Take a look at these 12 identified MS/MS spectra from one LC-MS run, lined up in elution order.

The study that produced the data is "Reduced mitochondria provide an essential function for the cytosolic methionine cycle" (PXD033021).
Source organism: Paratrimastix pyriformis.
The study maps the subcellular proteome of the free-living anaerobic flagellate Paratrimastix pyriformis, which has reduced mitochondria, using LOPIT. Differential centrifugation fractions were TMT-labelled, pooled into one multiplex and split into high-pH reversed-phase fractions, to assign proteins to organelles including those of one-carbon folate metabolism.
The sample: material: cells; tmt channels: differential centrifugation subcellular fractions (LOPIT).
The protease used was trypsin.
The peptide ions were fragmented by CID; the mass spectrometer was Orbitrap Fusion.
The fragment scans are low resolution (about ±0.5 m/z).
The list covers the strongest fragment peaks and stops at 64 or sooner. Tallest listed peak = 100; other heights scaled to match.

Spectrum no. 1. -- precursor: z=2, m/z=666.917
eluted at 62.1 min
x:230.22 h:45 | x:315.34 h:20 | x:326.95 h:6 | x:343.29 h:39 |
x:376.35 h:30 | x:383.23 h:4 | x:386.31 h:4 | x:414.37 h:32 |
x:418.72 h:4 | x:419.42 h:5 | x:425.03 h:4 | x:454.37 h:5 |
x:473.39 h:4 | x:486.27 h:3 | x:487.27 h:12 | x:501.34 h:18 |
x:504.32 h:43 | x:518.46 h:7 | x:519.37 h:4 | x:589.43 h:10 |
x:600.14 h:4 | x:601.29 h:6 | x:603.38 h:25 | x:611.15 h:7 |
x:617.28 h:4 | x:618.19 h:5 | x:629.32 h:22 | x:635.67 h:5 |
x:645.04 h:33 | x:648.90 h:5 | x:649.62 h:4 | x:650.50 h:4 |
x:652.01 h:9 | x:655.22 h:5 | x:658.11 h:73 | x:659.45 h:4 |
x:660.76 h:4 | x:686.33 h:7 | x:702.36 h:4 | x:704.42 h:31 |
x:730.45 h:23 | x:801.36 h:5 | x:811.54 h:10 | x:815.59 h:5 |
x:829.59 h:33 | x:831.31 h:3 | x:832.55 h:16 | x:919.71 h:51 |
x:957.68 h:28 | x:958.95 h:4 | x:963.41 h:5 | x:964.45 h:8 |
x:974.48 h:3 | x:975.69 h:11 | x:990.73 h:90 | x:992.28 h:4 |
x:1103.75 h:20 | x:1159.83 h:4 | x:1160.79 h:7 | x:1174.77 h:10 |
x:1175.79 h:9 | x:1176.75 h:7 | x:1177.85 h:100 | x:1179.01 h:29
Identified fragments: a1 = 315.34 | b1 = 343.29 | y1 = 376.35 | a2 = 386.31 | b2 = 414.37 | a3 = 473.39 | y2-H2O = 486.27 | b3 = 501.34 | y2 = 504.32 | y3 = 603.38 | b4 = 629.32 | precursor-H2O++ = 658.11 | y4-H2O = 686.33 | y4 = 704.42 | b5 = 730.45 | b6-H2O = 811.54 | y5-NH3 = 815.59 | b6 = 829.59 | y5 = 832.55 | y6 = 919.71 | b7 = 957.68 | y7 = 990.73
Possible identities:
- [TMT6plex]-IASQTVQK[TMT6plex] - 0.99
Share of listed intensity explained: 58%
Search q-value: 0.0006
Neutral mass: 1331.819 Da
Cleavage: one end was not made by the enzyme

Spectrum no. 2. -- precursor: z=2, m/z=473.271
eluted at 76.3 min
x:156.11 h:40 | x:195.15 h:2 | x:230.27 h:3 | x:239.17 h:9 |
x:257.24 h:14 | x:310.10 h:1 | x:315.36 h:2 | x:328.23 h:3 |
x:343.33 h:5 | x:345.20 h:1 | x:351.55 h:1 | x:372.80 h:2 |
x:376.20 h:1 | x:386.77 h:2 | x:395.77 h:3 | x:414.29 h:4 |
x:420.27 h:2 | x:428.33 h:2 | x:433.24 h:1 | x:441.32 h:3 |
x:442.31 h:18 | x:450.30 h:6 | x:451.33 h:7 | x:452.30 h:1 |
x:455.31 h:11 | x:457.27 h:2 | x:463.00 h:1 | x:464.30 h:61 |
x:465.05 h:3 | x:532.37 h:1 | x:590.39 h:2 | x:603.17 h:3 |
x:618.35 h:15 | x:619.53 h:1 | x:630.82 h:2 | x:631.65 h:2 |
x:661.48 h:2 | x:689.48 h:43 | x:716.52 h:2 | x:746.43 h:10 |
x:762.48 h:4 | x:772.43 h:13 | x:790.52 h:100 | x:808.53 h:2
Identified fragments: y1 = 156.11 | y2-H2O = 239.17 | y2 = 257.24 | y3 = 328.23 | b1 = 343.33 | b2 = 414.29 | precursor-H2O++ = 464.30 | a4 = 590.39 | b4 = 618.35 | b4 iso1 = 619.53 | a5 = 661.48 | b5 = 689.48 | a6 = 762.48 | b6-H2O = 772.43 | b6 = 790.52
Possible identities:
- [TMT6plex]-IAGFATH - 0.98
Share of listed intensity explained: 76%
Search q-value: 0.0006
Neutral mass: 944.527 Da
Cleavage: one end was not made by the enzyme

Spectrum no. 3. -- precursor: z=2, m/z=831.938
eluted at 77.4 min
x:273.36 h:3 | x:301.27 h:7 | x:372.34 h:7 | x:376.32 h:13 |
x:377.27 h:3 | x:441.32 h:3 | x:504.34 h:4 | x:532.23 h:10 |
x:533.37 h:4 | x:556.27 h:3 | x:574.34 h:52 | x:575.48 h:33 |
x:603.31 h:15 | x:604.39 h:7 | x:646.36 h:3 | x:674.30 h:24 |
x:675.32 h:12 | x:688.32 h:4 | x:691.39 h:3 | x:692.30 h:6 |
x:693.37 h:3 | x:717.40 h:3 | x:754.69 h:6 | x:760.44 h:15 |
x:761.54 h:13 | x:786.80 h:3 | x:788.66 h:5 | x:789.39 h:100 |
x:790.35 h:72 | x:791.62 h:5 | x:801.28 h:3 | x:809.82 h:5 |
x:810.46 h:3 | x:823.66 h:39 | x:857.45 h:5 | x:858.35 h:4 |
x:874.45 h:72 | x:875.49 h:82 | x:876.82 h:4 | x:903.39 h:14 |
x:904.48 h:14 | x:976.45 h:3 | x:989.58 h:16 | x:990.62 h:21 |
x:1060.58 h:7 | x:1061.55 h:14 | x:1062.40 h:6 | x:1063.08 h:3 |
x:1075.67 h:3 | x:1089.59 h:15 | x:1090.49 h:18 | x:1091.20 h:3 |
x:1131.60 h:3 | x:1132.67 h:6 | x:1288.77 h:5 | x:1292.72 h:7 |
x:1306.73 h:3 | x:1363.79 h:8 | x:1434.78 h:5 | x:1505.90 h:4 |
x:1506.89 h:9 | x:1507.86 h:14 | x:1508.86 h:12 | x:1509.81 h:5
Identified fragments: b1 = 301.27 | b2 = 372.34 | y1 = 376.32 | y1 iso1 = 377.27 | a3 = 504.34 | b3 = 532.23 | b3 iso1 = 533.37 | y3-H2O = 556.27 | y3 = 574.34 | b4 = 603.31 | b4 iso1 = 604.39 | b5 = 674.30 | b5 iso1 = 675.32 | y4 = 760.44 | b6 = 789.39 | y5-NH3 = 857.45 | y5 = 874.45 | b7 = 903.39 | y6 = 989.58 | y7 = 1060.58 | a8 = 1061.55 | b8 = 1089.59 | y8 = 1131.60
Possible identities:
- [TMT6plex]-AAC[Carbamidomethyl]AAN[Deamidated]NWPTK[TMT6plex] - 0.95
- [TMT6plex]-AAC[Carbamidomethyl]AANN[Deamidated]WPTK[TMT6plex] - 0.05
Share of listed intensity explained: 48%
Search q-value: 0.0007
Neutral mass: 1661.861 Da

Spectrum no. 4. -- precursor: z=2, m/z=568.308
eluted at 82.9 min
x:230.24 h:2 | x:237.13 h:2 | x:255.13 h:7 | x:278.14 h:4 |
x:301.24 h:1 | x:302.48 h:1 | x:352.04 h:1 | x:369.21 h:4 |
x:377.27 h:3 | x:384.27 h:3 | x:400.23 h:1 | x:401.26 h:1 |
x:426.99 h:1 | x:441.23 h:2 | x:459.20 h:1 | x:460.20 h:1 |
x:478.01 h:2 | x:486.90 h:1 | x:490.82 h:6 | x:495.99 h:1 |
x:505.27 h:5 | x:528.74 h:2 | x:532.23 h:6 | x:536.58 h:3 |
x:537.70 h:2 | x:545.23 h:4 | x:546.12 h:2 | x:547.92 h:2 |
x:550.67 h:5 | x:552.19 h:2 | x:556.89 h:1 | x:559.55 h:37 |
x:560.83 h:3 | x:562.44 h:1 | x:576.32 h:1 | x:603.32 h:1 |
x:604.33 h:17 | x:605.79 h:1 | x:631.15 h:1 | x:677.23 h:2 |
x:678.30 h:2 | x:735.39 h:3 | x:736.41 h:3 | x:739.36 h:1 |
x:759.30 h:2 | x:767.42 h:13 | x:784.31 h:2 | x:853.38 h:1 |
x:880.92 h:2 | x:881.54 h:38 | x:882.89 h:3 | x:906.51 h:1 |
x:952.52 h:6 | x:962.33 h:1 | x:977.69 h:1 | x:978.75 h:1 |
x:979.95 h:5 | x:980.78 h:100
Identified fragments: y2 = 255.13 | y3 = 369.21 | b1 = 377.27 | b2 = 505.27 | y4 = 532.23 | precursor-H2O++ = 559.55 | b3 = 604.33 | b4 = 767.42 | b5 = 881.54 | a6 = 952.52
Possible identities:
- [TMT6plex]-FQVYNVH - 0.99
Share of listed intensity explained: 41%
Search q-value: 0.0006
Neutral mass: 1134.601 Da
Cleavage: one end was not made by the enzyme

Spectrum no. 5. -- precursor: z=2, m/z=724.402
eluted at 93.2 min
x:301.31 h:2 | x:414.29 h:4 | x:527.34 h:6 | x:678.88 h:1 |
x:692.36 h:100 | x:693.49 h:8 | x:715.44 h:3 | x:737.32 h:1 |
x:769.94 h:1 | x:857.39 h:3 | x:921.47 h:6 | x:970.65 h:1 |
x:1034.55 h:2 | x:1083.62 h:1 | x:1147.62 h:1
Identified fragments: b1 = 301.31 | b2 = 414.29 | b3 = 527.34 | precursor-H2O++ = 715.44 | y8 = 921.47 | y9 = 1034.55 | y10 = 1147.62
Possible identities:
- [TMT6plex]-AILPISM[Oxidation]AAC[Carbamidomethyl]R - 0.90
Share of listed intensity explained: 17%
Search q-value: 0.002
Neutral mass: 1446.789 Da
Cleavage: one end was not made by the enzyme

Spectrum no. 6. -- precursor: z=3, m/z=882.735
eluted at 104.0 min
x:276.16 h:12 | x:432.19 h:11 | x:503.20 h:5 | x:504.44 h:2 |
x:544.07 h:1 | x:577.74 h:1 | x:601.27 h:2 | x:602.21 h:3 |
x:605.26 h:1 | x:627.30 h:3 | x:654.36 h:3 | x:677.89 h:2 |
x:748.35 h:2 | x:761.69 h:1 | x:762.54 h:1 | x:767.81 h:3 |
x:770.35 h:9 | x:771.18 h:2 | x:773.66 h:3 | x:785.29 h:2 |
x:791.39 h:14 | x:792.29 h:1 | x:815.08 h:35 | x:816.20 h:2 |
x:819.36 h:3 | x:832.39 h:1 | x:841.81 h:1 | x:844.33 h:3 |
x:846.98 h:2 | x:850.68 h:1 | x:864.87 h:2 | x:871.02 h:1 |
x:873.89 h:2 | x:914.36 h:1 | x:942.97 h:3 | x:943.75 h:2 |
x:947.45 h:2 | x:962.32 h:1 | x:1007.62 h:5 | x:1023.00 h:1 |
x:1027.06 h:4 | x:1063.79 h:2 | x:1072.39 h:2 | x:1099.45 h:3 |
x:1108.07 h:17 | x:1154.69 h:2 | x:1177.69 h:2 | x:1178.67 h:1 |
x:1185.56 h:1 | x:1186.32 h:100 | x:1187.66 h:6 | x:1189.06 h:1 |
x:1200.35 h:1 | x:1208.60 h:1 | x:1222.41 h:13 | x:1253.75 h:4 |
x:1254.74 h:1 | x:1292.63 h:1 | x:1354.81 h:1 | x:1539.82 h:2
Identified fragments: y2 = 276.16 | y3 = 432.19 | y4 = 503.20 | y5 = 602.21 | b9++ = 627.30 | b10++ = 677.89 | b12++ = 770.35 | y7 = 819.36 | b6 = 844.33 | b15++ = 942.97 | y8 = 947.45 | b7 = 1007.62 | b18++ = 1108.07 | b19++ = 1186.32 | b9 = 1253.75 | b9 iso1 = 1254.74
Possible identities:
- [TMT6plex]-NC[Carbamidomethyl]TPAAYFVTNAC[Carbamidomethyl]QGC[Carbamidomethyl]VARPC[Carbamidomethyl] - 0.99
Share of listed intensity explained: 57%
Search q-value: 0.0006
Neutral mass: 2645.183 Da
Cleavage: one end was not made by the enzyme

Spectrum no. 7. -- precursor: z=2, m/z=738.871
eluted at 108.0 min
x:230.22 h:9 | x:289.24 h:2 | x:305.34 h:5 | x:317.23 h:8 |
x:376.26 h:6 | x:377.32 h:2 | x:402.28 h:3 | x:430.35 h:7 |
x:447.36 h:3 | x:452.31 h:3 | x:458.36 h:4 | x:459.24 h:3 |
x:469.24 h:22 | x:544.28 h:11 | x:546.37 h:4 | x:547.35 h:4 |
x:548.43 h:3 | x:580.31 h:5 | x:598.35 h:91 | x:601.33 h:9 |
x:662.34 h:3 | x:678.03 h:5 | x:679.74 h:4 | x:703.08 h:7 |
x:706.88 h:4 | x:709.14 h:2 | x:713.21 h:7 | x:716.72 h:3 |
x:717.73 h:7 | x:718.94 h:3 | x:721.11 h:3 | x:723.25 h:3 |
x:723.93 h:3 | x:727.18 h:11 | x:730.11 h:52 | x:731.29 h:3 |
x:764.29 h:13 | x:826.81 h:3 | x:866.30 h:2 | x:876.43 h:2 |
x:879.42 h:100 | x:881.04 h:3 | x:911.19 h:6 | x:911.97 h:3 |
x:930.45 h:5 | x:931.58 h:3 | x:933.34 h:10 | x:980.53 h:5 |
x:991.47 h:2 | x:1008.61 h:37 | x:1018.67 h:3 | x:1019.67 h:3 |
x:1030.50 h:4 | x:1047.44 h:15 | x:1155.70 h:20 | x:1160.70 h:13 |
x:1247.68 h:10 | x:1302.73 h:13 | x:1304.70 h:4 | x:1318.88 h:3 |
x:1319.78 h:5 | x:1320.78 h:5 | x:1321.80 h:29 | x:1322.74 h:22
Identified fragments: a1 = 289.24 | b1 = 317.23 | a2 = 402.28 | b2 = 430.35 | y3-NH3 = 452.31 | y3 = 469.24 | b3 = 544.28 | y4-H2O = 580.31 | y4 = 598.35 | b4 = 601.33 | y5 = 713.21 | precursor-H2O++ = 730.11 | b5 = 764.29 | y6 = 876.43 | b6 = 879.42 | y7 = 933.34 | a7 = 980.53 | b7-NH3 = 991.47 | b7 = 1008.61 | y8-NH3 = 1030.50 | y8 = 1047.44 | b8 = 1155.70 | y9 = 1160.70 | b9 = 1302.73
Possible identities:
- [TMT6plex]-SINGYDEFFR - 0.99
Share of listed intensity explained: 68%
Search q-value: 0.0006
Neutral mass: 1475.727 Da
Cleavage: one end was not made by the enzyme

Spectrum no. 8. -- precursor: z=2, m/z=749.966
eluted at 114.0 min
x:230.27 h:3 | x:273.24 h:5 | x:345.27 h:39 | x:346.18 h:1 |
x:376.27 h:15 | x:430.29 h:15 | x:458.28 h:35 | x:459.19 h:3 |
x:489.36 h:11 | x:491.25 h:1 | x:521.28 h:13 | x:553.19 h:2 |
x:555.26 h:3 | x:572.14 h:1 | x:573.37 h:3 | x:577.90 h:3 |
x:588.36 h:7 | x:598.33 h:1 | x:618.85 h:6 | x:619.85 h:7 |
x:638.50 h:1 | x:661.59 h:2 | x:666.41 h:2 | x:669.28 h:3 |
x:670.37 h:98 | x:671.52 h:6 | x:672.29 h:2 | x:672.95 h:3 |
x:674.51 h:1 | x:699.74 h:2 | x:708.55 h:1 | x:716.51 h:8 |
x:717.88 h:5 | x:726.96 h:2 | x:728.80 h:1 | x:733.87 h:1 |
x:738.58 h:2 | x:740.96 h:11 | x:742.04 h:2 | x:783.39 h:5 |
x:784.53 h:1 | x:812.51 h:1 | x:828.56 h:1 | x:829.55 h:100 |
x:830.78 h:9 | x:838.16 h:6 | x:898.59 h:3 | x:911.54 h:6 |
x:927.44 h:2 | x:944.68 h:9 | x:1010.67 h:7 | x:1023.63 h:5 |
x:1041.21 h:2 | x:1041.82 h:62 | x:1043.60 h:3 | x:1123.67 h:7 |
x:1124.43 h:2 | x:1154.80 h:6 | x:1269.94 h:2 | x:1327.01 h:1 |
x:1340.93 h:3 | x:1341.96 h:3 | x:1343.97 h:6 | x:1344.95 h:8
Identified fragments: b1 = 345.27 | y1 = 376.27 | a2 = 430.29 | b2 = 458.28 | b2 iso1 = 459.19 | y2 = 489.36 | y7++ = 521.28 | b3 = 555.26 | y8++ = 577.90 | y3 = 588.36 | b4 = 670.37 | b4 iso1 = 671.52 | y4 = 716.51 | precursor-H2O++ = 740.96 | b5 = 783.39 | b5 iso1 = 784.53 | y5 = 829.55 | b6 = 911.54 | y6 = 944.68 | b7 = 1010.67 | y7-H2O = 1023.63 | y7 = 1041.82 | b8 = 1123.67 | y8 = 1154.80
Possible identities:
- [TMT6plex]-DIPN[Deamidated]LQVIK[TMT6plex] - 0.99
Share of listed intensity explained: 81%
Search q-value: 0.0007
Neutral mass: 1497.917 Da

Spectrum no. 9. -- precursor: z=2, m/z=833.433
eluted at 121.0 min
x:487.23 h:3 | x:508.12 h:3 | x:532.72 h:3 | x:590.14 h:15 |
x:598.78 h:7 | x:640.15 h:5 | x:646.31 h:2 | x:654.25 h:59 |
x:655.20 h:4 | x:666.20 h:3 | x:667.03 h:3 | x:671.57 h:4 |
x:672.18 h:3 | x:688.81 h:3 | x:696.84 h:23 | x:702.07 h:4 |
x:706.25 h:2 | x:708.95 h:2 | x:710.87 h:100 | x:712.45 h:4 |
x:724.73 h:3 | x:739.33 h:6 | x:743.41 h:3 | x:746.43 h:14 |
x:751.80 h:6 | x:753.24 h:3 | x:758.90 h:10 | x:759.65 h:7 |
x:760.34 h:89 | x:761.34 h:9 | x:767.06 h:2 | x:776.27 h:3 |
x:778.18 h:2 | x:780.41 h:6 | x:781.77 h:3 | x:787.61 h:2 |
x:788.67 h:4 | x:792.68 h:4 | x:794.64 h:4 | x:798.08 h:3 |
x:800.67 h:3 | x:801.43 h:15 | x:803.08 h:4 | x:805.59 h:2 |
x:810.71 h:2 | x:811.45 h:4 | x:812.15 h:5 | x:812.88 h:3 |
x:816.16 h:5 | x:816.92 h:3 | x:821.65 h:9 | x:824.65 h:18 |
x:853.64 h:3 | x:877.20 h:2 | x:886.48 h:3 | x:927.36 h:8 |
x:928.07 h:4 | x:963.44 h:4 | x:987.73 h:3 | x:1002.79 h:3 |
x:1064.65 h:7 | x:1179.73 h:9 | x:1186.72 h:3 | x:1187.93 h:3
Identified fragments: b7++ = 590.14 | b8++ = 654.25 | b9++ = 710.87 | y6 = 739.33 | b10++ = 760.34 | b4 = 780.41 | precursor-H2O++ = 824.65 | y7 = 886.48 | b5 = 927.36 | b6 = 1064.65 | b7 = 1179.73
Possible identities:
- [TMT6plex]-FQQFFHDQIVQ - 0.95
Share of listed intensity explained: 57%
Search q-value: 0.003
Neutral mass: 1664.851 Da
Cleavage: one end was not made by the enzyme

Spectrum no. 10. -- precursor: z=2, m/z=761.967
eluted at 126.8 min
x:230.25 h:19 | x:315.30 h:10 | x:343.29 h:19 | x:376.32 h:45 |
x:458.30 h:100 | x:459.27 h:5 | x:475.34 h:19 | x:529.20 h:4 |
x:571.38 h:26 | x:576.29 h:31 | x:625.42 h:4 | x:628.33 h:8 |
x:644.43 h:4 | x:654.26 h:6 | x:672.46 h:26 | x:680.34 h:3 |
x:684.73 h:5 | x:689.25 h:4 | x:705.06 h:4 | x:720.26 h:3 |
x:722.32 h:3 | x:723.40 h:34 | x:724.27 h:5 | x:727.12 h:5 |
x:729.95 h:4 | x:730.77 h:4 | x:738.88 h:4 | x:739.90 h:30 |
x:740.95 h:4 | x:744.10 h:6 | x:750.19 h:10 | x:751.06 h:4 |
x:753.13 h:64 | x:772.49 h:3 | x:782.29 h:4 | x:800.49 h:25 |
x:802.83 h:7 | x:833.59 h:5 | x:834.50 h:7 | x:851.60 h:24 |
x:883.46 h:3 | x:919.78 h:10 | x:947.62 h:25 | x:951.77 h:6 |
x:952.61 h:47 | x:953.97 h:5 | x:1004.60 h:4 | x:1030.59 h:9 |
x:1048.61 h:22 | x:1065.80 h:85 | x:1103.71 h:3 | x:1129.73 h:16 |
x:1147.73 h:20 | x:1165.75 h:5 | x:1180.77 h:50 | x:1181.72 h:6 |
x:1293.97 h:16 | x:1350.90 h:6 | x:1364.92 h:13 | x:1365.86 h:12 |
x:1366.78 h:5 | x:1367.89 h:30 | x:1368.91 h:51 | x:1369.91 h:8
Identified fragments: a1 = 315.30 | b1 = 343.29 | y1 = 376.32 | b2 = 458.30 | b2 iso1 = 459.27 | y2 = 475.34 | b3 = 571.38 | y3 = 576.29 | a4 = 644.43 | b4 = 672.46 | y4 = 723.40 | y4 iso1 = 724.27 | precursor-H2O++ = 753.13 | a5 = 772.49 | b5 = 800.49 | y5-H2O = 833.59 | y5-NH3 = 834.50 | y5 = 851.60 | b6 = 947.62 | y6 = 952.61 | b7-H2O = 1030.59 | b7 = 1048.61 | y7 = 1065.80 | b8-H2O = 1129.73 | b8 = 1147.73 | y8 = 1180.77 | y8 iso1 = 1181.72
Possible identities:
- [TMT6plex]-IN[Deamidated]LTQFTVK[TMT6plex] - 0.99
Share of listed intensity explained: 70%
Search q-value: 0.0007
Neutral mass: 1521.919 Da

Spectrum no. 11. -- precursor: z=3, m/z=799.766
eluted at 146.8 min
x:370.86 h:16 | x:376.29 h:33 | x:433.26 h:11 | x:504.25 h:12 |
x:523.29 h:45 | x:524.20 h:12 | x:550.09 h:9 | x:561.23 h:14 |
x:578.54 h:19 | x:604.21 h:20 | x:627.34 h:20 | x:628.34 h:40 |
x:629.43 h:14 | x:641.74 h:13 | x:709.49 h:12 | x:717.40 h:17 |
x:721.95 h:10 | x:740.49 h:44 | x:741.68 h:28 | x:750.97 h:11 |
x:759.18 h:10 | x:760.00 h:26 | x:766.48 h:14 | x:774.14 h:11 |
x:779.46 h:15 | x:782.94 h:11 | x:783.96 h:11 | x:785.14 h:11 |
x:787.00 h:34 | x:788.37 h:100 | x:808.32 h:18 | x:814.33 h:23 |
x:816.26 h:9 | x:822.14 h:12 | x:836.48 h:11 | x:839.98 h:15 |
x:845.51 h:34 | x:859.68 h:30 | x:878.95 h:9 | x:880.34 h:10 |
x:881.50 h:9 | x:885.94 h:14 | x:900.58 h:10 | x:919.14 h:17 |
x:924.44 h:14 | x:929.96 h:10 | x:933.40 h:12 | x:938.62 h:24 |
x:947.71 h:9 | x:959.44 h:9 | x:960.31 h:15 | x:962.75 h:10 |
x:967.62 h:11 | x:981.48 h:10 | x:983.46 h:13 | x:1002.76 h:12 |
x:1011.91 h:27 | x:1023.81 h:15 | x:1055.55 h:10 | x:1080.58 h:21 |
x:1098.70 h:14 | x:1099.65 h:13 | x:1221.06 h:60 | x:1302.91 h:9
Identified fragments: y1 = 376.29 | y2 = 523.29 | y2 iso1 = 524.20 | b8++ = 550.09 | b9++ = 578.54 | b4 = 628.34 | b4 iso1 = 629.43 | y3 = 709.49 | y4 = 766.48 | y5 = 880.34 | y6 = 981.48 | b8 = 1098.70
Possible identities:
- [TMT6plex]-ALTLPNC[Carbamidomethyl]VGFNTNGWFK[TMT6plex] - 0.99
Share of listed intensity explained: 20%
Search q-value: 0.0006
Neutral mass: 2396.276 Da
Cleavage: one end was not made by the enzyme

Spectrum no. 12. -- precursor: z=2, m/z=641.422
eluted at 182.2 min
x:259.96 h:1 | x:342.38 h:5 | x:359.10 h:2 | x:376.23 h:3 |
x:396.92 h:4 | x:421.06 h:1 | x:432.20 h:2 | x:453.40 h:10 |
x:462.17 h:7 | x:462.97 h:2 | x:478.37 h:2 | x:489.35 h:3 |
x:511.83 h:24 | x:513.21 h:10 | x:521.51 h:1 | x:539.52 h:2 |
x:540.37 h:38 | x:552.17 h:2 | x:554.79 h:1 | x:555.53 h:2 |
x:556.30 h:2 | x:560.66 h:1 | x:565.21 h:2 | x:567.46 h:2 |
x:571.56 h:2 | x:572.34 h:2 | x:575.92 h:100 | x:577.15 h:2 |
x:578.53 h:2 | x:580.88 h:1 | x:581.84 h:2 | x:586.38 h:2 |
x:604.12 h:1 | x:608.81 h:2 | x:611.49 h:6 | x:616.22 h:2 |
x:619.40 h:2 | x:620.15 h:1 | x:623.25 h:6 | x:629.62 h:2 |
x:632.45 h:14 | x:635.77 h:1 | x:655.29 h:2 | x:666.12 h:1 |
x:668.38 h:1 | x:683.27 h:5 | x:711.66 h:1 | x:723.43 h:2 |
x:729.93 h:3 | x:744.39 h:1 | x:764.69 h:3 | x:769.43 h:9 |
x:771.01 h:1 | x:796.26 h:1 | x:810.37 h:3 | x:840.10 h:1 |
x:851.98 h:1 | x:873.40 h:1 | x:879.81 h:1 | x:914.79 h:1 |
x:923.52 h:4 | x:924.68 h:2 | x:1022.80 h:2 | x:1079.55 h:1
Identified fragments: y4 = 359.10 | b3 = 513.21 | precursor-H2O++ = 632.45 | b5 = 723.43 | y8 = 769.43 | b6 = 810.37 | b7 = 923.52 | b7 iso1 = 924.68
Possible identities:
- [TMT6plex]-LAVPLSLVGAL - 0.85
Share of listed intensity explained: 14%
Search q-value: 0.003
Neutral mass: 1280.829 Da
Cleavage: one end was not made by the enzyme